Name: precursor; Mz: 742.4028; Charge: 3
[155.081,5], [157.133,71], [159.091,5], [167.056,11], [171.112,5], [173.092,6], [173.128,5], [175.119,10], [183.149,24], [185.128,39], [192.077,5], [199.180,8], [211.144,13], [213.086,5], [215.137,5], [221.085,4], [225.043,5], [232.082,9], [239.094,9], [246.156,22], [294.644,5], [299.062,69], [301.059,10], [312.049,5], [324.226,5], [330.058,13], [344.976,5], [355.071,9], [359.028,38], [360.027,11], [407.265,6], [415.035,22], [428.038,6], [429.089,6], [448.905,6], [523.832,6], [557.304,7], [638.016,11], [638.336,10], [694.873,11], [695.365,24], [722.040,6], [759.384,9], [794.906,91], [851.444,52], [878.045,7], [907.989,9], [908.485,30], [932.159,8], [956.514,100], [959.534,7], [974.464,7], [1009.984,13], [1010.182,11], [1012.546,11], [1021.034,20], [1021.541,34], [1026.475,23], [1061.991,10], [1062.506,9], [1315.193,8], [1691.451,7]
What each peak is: 155.081 int. GP; 157.133 a2; 175.119 y1; 183.149 int. PL-CO; 185.128 b2; 211.144 int. PL; 246.156 y2; 324.226 int. PLI; 638.016 y17 3+; 638.336 y11 2+; 694.873 y12 2+; 759.384 y13 2+; 794.906 y14 2+; 851.444 y15 2+; 907.989 y16 2+; 956.514 y17 2+; 1021.034 y18 2+; 1021.541 y18 2+ M+1; 1062.506 y9
Likeliest peptide: AIEPLIAEIRGPVSQEFEAR
Confidence in the match: 99%
Elemental formula: C99H161N27O31
Calculated monoisotopic mass: 2224.1852 Da
Error: +0.6 ppm
Protein match: Intermediate filament-like cell shape determinant creS (creS, A0A0H3CD98)
Species: Caulobacter vibrioides
Order not fixed by the main ion series: A1-I2, R10-G11, P12-E18

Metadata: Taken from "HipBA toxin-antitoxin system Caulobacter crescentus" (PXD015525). Source species: Caulobacter vibrioides NA1000. Conditions of this sample: strain: NA1000; material: cells; genotype: wild type; time: exponential phase; medium: PYE; extract: SCX fraction, IMAC phosphopeptide enrichment. Digest: trypsin. Spectra from Q Exactive, fragmentation method HCD.